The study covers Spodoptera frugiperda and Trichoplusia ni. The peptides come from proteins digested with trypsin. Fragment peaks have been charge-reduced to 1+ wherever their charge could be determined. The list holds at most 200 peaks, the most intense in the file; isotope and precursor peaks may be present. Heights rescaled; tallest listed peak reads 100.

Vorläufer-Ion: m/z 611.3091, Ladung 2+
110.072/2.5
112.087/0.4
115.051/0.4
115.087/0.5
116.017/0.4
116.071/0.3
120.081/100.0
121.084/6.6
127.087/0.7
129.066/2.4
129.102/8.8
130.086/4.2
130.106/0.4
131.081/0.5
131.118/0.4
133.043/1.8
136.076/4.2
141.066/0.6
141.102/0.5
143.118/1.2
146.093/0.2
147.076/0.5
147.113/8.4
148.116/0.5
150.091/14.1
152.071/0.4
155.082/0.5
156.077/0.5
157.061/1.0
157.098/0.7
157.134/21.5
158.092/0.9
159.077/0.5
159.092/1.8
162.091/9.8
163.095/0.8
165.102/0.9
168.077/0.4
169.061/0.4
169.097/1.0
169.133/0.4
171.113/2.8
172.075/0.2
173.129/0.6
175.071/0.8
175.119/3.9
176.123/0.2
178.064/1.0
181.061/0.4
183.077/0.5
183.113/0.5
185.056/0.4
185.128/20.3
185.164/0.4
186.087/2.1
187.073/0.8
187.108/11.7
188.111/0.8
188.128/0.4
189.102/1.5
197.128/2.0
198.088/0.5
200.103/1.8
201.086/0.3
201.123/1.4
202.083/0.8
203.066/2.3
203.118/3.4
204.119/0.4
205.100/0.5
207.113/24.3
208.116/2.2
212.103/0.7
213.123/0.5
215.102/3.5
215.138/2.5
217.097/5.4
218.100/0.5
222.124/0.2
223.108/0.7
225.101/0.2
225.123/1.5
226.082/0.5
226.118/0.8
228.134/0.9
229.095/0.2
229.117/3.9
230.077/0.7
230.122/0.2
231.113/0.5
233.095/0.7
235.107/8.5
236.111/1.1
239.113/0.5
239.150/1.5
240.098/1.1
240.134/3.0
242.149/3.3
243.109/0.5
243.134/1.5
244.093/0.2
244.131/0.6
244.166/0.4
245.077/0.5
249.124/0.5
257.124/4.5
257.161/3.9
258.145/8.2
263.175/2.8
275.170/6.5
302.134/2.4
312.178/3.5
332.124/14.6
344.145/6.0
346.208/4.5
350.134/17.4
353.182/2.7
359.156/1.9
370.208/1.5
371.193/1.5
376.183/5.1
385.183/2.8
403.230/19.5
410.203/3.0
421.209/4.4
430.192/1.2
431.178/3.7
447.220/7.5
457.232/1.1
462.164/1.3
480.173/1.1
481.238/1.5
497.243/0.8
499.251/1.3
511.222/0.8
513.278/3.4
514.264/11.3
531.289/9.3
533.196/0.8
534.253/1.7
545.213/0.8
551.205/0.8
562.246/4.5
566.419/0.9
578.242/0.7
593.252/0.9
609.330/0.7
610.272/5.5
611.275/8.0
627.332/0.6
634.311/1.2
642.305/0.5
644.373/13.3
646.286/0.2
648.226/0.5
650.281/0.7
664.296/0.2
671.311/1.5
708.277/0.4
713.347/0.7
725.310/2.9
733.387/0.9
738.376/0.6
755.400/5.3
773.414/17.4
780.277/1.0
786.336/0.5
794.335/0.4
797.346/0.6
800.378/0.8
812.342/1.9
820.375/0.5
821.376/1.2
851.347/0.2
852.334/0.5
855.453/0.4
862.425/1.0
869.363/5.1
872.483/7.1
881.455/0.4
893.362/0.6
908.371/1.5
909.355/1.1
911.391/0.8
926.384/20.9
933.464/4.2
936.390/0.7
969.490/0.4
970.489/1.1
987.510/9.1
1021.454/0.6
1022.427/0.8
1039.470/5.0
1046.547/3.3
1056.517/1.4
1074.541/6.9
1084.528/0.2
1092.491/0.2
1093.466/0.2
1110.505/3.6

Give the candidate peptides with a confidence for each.
FSDVEIQGAQK - 0.99

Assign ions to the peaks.
120.081: Imm-F
121.084: Imm-F iso1
129.066: int. GA
129.102: y1-H2O
130.086: y1-NH3
130.106: y1-H2O iso1
147.113: y1
148.116: y1 iso1
158.092: int. QG-CO
175.071: int. SD-CO
185.056: int. SD-H2O
186.087: int. QG
187.108: int. DV-CO
188.111: int. DV-CO iso1
200.103: int. AQ
201.123: int. VE-CO
203.066: int. SD
207.113: a2
208.116: a2 iso1
215.102: int. DV
215.138: int. EI-CO
217.097: b2-H2O
218.100: b2-H2O iso1
225.123: int. EI-H2O
229.117: int. VE
230.122: int. VE iso1
235.107: b2
236.111: b2 iso1
242.149: int. IQ
243.134: int. EI
257.124: int. QGA
257.161: y2-H2O
258.145: y2-NH3
275.170: y2
302.134: int. SDV
332.124: b3-H2O
344.145: int. DVE
346.208: y3
350.134: b3
353.182: int. EIQ-H2O
370.208: int. IQGA
371.193: int. EIQ
385.183: int. QGAQ
403.230: y4
431.178: int. SDVE
457.232: int. DVEI
514.264: y5-NH3
531.289: y5
578.242: b5
644.373: y6
755.400: y7-H2O
773.414: y7
855.453: y8-NH3
872.483: y8
970.489: y9-NH3
987.510: y9
1074.541: y10

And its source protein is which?
Long-chain-fatty-acid--CoA ligase (LOC118271687, A0A9R0DLL4, Spodoptera frugiperda), residues 296 to 306 (not unique: other genes encoding it, 2).

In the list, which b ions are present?
b2, b3 and b5.